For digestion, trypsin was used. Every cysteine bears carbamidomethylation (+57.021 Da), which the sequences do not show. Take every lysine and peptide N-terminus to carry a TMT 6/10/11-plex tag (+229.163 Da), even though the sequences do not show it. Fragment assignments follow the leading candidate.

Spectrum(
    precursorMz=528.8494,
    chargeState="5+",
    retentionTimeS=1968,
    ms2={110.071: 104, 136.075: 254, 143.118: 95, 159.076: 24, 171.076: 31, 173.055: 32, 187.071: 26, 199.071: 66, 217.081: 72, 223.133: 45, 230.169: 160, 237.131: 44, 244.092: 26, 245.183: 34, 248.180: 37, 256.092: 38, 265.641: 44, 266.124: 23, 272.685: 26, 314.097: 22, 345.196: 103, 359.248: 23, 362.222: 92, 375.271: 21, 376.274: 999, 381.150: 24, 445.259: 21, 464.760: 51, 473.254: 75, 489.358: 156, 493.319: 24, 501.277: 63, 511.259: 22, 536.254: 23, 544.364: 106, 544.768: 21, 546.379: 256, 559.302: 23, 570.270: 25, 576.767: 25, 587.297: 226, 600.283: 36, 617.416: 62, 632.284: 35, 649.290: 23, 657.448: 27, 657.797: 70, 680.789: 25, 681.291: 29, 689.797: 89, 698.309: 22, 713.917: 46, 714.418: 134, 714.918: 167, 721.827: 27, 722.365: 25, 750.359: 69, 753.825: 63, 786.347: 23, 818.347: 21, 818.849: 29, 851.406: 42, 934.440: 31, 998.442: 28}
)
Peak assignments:
- y1 +K, 376.274
- y2 +L, 489.358
- y2++, 245.183
- y3 +G, 546.379
- y4 +A, 617.416
- b1 +D, 345.196
- b2 +Q, 473.254
- b4 +GG, 587.297
- b5 +Y, 750.359
- b6 +T, 851.406
- b7 +M[+15.9949], 998.442
- b9++ +HQ, 632.284
- b10++ +D, 689.797
- b11++ +Q, 753.825
- b12++ +E, 818.347
- y1-NH3, 359.248
- b4-NH3, 570.270
- b7-CH4SO, 934.440
- b10-H2O++, 680.789
- a2, 445.259
- a4, 559.302
- a5, 722.365
- internal EG-CO, 159.076
- internal GD, 173.055
- internal EG, 187.071
- internal DT-H2O, 199.071
- internal DT, 217.081
- internal QD, 244.092
- internal HQ, 266.124
- internal HQD, 381.150
- immonium H, 110.071
- immonium Y, 136.075
- cleaved tag, 230.169
- b10-H2O++ M+1, 681.291
- b12++ M+1, 818.849
First choice: DQGGYTM[+15.9949]HQDQEGDTDAGLK
Confidence: 99%
PTMs: oxidation on M7 | Precursor mass error: -2.6 ppm | Explained intensity: 70% | Bond coverage: 14 of 19 | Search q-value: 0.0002 | Species: Homo sapiens | Order not shown by the fragments: H8-Q9, G13-D16